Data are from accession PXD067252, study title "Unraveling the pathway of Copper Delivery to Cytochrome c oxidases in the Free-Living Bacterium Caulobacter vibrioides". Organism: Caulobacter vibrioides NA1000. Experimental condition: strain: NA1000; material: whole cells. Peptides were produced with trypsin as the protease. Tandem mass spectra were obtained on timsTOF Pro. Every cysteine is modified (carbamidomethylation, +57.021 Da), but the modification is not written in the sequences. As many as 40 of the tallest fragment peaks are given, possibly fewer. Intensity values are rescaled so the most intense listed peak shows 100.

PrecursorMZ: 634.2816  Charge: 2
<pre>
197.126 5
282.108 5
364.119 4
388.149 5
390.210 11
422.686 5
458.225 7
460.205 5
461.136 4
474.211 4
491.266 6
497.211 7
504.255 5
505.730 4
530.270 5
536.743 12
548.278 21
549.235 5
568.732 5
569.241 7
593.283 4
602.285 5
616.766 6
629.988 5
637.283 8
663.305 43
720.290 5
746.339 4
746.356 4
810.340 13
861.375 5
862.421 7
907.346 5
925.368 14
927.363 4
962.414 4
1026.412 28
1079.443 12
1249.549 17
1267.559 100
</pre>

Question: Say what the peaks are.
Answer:
y(3) +TNR 390.210
y(4) +T 491.266
y(5) +G 548.278
y(6) +N(+0.98) 663.305
y(7) +M(+15.99) 810.340
y(8) +D 925.368
y(9) +T 1026.412
y(10)²⁺ +A 549.235
b(5) 458.225
b(7) +M(+15.99)N(+0.98) 720.290
y(5)-H2O 530.270
y(7)-CH4SO 746.339
y(8)-CH4SO 861.375
y(8)-H2O 907.346
y(9)-CH4SO 962.414
y(10)-H2O 1079.443
y(11)-H2O²⁺ 568.732
precursor-CH4SO²⁺ 602.285
precursor 1267.559
int. TDM(+15.99) 364.119

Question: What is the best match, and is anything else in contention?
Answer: LGATDM(+15.99)N(+0.98)GTTNR
Probability correct: 99%

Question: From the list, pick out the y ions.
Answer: y3, y4, y5, y6, y7, y8, y9 and y10.

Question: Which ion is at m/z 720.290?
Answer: The identity of the m/z 720.290 peak is b(7): the first 7 residues (LGATDMN), charge 1+.

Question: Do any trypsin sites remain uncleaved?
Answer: Count: 0.